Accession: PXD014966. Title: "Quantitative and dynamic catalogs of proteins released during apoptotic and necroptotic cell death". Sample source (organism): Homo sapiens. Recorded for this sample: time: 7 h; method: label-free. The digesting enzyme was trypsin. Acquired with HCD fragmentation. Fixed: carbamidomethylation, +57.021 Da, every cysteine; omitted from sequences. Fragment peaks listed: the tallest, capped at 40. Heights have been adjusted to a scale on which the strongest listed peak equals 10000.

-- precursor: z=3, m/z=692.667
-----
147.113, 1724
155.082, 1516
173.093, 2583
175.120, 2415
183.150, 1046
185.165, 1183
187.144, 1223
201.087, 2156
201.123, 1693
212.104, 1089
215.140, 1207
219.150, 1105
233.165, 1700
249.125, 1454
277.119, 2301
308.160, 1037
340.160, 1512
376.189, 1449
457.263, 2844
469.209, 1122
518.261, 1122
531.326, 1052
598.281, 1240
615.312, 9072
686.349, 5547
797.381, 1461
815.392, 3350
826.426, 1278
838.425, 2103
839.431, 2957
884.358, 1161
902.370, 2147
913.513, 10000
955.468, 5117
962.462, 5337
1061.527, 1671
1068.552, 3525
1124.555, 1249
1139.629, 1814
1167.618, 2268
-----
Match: AEDN(deam)ADTLALVFEAPNQEK
Confidence: 0.80
Not ruled out: AEDNADTLALVFEAPNQEK isolated at M+1 (0.10)
The extra dalton could be deamidation or an isotope peak.
Ions assigned (first sequence): y5 = 615.31 | y6 = 686.35 | y8 = 962.46 | y7 = 815.39 | a2 = 173.09 | internal-FE = 277.12 | b2 = 201.09 | b9 = 902.37 | y1 = 147.11 | y9 = 1061.53 | internal-PNQ = 340.16 | y7-H2O = 797.38 | internal-FE-CO = 249.13 | internal-VFE = 376.19 | y5-NH3 = 598.28 | internal-TL-CO = 187.14 | internal-TL = 215.14 | b9-H2O = 884.36 | internal-PNQE = 469.21 | y4 = 518.26 | internal-PN = 212.10 | y5^2 = 308.16